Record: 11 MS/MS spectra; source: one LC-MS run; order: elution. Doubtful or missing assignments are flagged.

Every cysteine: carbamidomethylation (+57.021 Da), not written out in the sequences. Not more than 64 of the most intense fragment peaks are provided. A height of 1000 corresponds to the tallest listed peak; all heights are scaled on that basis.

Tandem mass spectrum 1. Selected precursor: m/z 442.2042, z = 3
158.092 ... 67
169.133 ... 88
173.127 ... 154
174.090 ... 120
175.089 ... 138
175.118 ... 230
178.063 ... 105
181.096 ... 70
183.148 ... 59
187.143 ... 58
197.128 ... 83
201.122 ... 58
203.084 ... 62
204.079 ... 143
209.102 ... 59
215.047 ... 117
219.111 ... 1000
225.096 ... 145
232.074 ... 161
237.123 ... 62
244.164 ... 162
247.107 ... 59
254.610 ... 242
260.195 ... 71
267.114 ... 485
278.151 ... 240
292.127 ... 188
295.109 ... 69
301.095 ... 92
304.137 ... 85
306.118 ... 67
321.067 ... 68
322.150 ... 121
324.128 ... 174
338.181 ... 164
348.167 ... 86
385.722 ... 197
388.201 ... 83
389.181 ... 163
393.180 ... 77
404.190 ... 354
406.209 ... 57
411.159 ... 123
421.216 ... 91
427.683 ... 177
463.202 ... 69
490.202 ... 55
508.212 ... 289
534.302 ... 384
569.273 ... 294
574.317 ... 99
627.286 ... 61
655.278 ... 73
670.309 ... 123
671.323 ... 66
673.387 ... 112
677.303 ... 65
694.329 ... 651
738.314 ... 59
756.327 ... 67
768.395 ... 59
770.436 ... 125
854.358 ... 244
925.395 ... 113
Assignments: 254.610 is b5 2+; 278.151 is y2; 304.137 is b3-H2O; 322.150 is b3; 388.201 is y3-H2O; 389.181 is y3-NH3; 406.209 is y3; 490.202 is b5-H2O; 508.212 is b5; 569.273 is y4; 627.286 is a6; 655.278 is b6; 738.314 is b7-H2O; 756.327 is b7
Suggested sequence: PSHADFTYQMK
Confidence in the match: almost certain, 99%
Calculated monoisotopic mass: 1323.5918 Da | Mass error: -0.8 ppm

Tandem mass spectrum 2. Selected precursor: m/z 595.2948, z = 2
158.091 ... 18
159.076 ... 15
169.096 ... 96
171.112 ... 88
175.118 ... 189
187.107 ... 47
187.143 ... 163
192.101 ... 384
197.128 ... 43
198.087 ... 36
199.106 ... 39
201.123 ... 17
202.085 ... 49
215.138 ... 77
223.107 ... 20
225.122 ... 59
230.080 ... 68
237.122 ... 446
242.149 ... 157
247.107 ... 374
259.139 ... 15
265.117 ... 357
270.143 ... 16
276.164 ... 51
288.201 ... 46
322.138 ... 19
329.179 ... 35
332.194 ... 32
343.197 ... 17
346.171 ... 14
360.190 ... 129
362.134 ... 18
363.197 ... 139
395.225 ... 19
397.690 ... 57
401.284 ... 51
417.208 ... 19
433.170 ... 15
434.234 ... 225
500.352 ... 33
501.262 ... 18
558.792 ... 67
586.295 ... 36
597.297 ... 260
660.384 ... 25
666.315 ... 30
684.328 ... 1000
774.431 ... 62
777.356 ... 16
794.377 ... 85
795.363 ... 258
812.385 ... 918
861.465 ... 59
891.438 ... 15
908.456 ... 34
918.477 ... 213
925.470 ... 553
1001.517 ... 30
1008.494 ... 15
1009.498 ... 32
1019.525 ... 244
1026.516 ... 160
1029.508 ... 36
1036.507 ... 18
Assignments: 158.091 is y1-NH3; 159.076 is int AS; 175.118 is y1; 187.143 is int TI-CO; 197.128 is int TI-H2O; 215.138 is int TI; 237.122 is a2; 242.149 is int IQ; 247.107 is b2-H2O; 259.139 is y2-NH3; 265.117 is b2; 276.164 is y2; 322.138 is int SYA; 329.179 is int IQS; 343.197 is int TIQ; 346.171 is y3-NH3; 360.190 is b3-H2O; 363.197 is y3; 397.690 is y7-H2O 2+; 417.208 is y4-NH3; 434.234 is y4; 597.297 is y5; 666.315 is y6-H2O; 684.328 is y6; 794.377 is y7-H2O; 795.363 is y7-NH3; 812.385 is y7; 925.470 is y8; 1009.498 is y9-NH3; 1026.516 is y9
Suggested sequence: YTIQSYASTR
Confidence in the match: almost certain, 99%
Calculated monoisotopic mass: 1188.5775 Da | Mass error: -2.1 ppm | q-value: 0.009

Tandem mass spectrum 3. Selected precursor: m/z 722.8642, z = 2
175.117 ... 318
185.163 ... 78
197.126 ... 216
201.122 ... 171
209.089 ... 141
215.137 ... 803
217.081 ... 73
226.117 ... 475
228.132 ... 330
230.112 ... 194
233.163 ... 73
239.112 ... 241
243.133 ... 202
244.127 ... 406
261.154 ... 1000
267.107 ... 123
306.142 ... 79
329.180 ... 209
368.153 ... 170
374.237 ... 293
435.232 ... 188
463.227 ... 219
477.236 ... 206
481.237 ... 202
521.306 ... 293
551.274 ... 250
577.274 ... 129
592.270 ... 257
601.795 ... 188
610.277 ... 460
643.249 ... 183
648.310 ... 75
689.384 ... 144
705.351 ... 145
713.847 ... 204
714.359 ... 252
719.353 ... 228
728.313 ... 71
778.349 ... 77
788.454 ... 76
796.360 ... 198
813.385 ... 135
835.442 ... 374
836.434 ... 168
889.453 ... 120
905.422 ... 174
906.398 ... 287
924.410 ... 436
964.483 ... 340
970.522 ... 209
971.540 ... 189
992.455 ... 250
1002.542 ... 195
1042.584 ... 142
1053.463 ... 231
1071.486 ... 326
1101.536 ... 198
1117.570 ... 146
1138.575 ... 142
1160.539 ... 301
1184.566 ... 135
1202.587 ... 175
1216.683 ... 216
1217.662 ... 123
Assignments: no ion series assigned
Suggested sequence: no reliable match

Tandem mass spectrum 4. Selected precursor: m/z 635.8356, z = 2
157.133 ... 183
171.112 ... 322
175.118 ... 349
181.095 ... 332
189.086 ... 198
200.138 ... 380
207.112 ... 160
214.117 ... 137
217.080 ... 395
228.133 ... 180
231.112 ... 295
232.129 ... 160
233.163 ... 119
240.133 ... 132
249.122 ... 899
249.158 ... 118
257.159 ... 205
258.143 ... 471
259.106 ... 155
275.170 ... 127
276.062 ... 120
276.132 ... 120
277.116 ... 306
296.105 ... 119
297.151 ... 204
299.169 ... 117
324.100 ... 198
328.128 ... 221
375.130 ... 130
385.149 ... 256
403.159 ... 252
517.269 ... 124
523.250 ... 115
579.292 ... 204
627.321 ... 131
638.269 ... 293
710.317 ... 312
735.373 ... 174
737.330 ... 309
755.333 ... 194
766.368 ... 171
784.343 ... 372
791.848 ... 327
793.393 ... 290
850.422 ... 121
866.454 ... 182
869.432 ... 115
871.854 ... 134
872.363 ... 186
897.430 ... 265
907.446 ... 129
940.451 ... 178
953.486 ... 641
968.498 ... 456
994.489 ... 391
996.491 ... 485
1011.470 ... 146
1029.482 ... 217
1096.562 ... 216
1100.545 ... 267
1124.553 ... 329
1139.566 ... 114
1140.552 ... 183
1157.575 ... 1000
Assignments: 171.112 is b2; 257.159 is y2-H2O; 258.143 is y2-NH3; 275.170 is y2; 579.292 is y10 2+; 627.321 is precursor-NH3 2+; 784.343 is b7; 866.454 is y7; 869.432 is a8; 897.430 is b8; 953.486 is y8; 968.498 is a9; 996.491 is b9; 1096.562 is a10; 1100.545 is y9; 1124.553 is b10; 1139.566 is y10-H2O; 1140.552 is y10-NH3; 1157.575 is y10
Suggested sequence: IGFSEVELVQK plus a sodium ion in place of a proton (+21.982 Da), site not determined
Confidence in the match: highly likely, 90%

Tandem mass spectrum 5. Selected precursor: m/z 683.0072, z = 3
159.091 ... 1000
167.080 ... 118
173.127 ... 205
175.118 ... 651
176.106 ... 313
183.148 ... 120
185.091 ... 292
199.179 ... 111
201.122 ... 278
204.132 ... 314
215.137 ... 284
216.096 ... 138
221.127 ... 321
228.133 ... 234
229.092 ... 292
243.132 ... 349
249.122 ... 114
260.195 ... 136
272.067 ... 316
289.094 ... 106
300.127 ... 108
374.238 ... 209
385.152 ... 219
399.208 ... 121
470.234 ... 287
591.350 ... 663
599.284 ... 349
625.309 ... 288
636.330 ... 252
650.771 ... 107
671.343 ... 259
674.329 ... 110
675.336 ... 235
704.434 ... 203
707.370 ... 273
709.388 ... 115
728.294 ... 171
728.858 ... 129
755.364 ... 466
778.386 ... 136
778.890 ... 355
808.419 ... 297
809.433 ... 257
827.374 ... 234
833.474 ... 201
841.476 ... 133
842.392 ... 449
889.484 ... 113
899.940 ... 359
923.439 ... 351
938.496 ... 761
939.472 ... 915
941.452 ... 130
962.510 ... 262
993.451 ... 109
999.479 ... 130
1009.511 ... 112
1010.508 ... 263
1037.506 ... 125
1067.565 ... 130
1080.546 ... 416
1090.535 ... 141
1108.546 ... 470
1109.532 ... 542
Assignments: 159.091 is Imm-W; 175.118 is y1; 221.127 is a2; 228.133 is int GVA; 249.122 is b2; 399.208 is y3; 470.234 is y9 2+; 599.284 is y5; 728.294 is b6; 728.858 is y14 2+; 778.386 is y15 2+; 827.374 is b7; 899.940 is y17 2+; 939.472 is y9; 941.452 is y18-H2O 2+; 1009.511 is a9; 1010.508 is y10; 1037.506 is b9; 1080.546 is a10; 1090.535 is b10-H2O; 1108.546 is b10
Suggested sequence: FTGWVDVPLAPSGVAESHR and a sodium ion in place of a proton (+21.982 Da), position not fixed by the fragments
Confidence in the match: highly likely, 90%

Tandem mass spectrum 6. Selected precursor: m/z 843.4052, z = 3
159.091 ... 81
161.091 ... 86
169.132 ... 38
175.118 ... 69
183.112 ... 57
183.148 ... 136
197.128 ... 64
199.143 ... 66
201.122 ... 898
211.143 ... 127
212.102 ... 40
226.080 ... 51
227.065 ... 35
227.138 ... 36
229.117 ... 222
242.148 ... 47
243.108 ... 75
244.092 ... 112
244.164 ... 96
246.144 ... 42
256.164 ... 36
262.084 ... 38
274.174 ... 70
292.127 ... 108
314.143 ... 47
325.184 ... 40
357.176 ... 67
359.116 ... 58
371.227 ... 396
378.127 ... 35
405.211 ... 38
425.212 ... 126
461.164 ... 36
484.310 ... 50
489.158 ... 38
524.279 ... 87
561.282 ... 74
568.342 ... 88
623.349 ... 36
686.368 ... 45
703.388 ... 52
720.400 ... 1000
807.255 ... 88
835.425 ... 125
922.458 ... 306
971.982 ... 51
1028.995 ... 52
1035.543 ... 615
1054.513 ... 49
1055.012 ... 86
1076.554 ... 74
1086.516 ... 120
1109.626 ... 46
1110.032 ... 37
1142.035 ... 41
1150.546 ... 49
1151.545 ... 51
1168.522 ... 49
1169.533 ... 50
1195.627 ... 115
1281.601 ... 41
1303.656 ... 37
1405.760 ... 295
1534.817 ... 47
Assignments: 169.132 is int PV-CO; 175.118 is y1; 197.128 is int PV; 199.143 is int VV; 201.122 is a2; 227.138 is int P(ox)L; 229.117 is b2; 242.148 is int LQ; 243.108 is int NGA; 244.092 is int QD; 262.084 is int M(ox)N; 357.176 is b3; 359.116 is int QDD; 425.212 is y3; 524.279 is y4; 623.349 is y5; 720.400 is y6; 835.425 is y7; 922.458 is y8; 1028.995 is y18 2+; 1035.543 is y9; 1054.513 is y19-CH4SO 2+; 1055.012 is y19-CH4SO 2+ M+1; 1086.516 is y19 2+; 1142.035 is y20-NH3 2+; 1150.546 is y20 2+; 1168.522 is b21-H2O 2+
Suggested sequence: DLQDDYM(ox)NGAP(ox)LKISDPVVSYR
Confidence in the match: more likely than not, 65%
Other candidates: anything else [less likely, 35%]

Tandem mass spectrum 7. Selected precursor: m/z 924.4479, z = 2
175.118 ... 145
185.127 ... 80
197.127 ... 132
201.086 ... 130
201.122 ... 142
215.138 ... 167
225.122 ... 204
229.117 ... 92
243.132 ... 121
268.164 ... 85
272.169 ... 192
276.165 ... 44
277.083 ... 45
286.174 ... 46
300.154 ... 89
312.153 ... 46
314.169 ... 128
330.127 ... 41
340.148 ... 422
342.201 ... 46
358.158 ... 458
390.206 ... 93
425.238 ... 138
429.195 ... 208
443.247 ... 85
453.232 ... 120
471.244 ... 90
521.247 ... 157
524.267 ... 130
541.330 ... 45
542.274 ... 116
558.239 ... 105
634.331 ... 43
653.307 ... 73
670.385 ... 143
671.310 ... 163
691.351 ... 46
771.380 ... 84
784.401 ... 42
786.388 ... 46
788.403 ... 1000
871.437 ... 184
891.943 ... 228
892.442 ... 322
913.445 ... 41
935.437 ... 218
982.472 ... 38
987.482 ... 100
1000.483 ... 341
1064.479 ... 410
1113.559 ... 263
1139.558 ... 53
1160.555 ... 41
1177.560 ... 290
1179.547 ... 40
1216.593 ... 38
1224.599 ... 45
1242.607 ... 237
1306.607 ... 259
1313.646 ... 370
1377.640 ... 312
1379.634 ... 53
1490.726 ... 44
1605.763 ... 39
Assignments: no ion series assigned
Suggested sequence: no peptide assigned

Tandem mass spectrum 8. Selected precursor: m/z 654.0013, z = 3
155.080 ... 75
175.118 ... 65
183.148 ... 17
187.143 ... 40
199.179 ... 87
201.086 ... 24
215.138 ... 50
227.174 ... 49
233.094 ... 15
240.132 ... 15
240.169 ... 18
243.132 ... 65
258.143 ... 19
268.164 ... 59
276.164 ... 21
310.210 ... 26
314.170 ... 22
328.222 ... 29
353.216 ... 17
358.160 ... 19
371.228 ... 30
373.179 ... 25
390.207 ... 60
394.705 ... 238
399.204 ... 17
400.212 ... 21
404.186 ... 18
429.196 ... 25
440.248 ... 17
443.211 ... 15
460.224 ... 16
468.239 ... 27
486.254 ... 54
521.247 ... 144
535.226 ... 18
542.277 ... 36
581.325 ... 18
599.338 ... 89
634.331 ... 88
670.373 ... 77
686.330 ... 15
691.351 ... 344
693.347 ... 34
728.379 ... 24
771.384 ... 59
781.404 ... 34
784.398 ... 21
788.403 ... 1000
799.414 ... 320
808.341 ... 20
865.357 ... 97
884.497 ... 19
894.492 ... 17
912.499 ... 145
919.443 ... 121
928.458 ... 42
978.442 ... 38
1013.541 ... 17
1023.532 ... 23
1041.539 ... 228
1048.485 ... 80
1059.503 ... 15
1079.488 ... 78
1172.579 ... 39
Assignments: no ion series assigned
Suggested sequence: no reliable match

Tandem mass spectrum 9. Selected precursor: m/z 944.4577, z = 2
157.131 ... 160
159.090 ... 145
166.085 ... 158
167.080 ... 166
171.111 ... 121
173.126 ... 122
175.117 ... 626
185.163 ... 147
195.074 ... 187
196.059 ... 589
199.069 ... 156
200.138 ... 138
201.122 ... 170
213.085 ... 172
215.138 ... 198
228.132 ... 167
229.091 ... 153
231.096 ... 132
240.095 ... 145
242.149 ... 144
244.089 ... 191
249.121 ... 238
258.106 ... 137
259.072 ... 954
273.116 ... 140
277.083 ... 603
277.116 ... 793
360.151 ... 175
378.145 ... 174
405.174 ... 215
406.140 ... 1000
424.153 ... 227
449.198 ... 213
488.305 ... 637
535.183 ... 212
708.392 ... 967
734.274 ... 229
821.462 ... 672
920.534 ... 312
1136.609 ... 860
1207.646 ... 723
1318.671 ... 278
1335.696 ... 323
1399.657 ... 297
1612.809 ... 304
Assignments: no ion series assigned
Suggested sequence: no reliable match

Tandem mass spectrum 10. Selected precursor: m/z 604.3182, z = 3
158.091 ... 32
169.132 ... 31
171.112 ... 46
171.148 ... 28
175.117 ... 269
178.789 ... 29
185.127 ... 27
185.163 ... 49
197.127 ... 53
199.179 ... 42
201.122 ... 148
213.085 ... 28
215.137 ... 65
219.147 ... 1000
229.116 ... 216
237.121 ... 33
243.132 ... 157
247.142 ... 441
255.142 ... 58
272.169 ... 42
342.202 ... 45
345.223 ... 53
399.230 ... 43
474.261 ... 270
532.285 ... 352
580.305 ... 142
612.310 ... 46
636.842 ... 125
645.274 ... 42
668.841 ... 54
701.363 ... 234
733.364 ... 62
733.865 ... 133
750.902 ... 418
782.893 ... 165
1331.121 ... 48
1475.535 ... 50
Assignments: 158.091 is y1-NH3; 171.112 is int GL; 175.117 is y1; 185.127 is int IA; 201.122 is int VE-CO; 215.137 is int EL-CO; 219.147 is a2; 229.116 is int VE; 243.132 is int EL; 247.142 is b2; 342.202 is int VEL; 345.223 is y3; 474.261 is y4; 580.305 is y11-CH4SO 2+; 612.310 is y11 2+; 636.842 is y12-CH4SO 2+; 668.841 is y12 2+; 701.363 is y13-CH4SO 2+; 733.364 is y13 2+; 750.902 is y14-CH4SO 2+; 782.893 is y14 2+
Suggested sequence: FVVELIAPIAM(ox)DEGLR, carrying a sodium ion in place of a proton (+21.982 Da) at an undetermined site
Confidence in the match: about even, 40%
Other candidates: anything else [about even, 60%]

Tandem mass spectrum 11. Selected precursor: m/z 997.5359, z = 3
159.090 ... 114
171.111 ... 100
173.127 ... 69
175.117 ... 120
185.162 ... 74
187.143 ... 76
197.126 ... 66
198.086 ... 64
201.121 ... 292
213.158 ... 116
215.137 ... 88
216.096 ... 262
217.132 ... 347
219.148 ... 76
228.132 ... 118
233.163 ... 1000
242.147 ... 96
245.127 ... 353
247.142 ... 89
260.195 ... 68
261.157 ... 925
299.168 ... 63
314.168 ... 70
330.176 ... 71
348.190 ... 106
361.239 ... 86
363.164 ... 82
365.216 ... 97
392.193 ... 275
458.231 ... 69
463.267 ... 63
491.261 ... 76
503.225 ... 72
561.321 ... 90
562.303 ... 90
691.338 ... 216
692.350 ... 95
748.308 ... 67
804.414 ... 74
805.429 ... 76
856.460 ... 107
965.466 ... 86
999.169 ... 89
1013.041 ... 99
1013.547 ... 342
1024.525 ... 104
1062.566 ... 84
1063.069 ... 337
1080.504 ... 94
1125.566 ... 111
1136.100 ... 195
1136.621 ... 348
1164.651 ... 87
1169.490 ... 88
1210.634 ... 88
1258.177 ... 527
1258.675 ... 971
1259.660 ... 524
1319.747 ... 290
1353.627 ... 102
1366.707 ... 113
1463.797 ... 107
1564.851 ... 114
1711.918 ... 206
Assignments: 233.163 is a2; 260.195 is y2; 261.157 is b2; 314.168 is int AEI; 330.176 is b3-H2O; 348.190 is b3; 361.239 is y3; 392.193 is int PFF; 458.231 is b4-H2O; 491.261 is int PFFV; 561.321 is y5; 691.338 is int PFFVAE; 856.460 is y16 2+; 1013.041 is y19 2+; 1062.566 is y20 2+; 1136.100 is y21 2+; 1258.177 is y23 2+; 1258.675 is y23 2+ M+1; 1319.747 is y12; 1463.797 is y14; 1564.851 is y15; 1711.918 is y16
Suggested sequence: FLSQPFFVAEIFTGSPGK(me)YVSLAETIK
Confidence in the match: more likely than not, 75%
Other candidates: FLSQPFFVAEIFTGSPGKYVSLAE(me)TIK [less likely, 5%]; anything else [less likely, 20%]

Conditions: The protease used was trypsin. Note that the instrument was Q Exactive.